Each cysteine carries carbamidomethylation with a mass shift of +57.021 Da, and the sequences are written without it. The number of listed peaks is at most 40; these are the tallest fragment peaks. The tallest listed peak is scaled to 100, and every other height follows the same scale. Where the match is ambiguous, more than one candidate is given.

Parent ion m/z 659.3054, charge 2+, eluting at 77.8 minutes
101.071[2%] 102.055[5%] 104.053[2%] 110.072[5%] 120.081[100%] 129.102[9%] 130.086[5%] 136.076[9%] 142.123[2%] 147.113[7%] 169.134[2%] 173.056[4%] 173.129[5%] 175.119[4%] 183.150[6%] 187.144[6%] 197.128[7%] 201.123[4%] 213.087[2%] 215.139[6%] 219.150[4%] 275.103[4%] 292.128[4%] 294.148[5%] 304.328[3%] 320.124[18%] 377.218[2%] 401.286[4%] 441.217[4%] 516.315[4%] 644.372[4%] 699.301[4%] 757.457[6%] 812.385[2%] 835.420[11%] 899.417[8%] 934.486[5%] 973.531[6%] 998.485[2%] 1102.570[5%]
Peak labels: [(147.11, "y1"), (294.15, "y2"), (441.22, "y3"), (699.30, "y5"), (812.39, "y6"), (899.42, "y7"), (998.49, "y8"), (173.06, "b2"), (320.12, "b3"), (129.10, "y1-H2O"), (130.09, "y1-NH3"), (377.22, "y3-CH4SO"), (835.42, "y7-CH4SO"), (934.49, "y8-CH4SO"), (292.13, "a3"), (173.13, "internal SL-CO"), (201.12, "internal SL"), (102.06, "imm E"), (104.05, "imm M"), (120.08, "imm F")]
Best hit: DGFVSLEEFM[+15.9949]K, 0.99
Molecular formula: C59H88N12O20S
Theoretical neutral mass: 1316.5959 Da
Mass error: +0.3 ppm
Explained intensity: 69%
Neutral mass: 1316.596 Da

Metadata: Proteins were proteolysed with trypsin. Instrument: Q Exactive.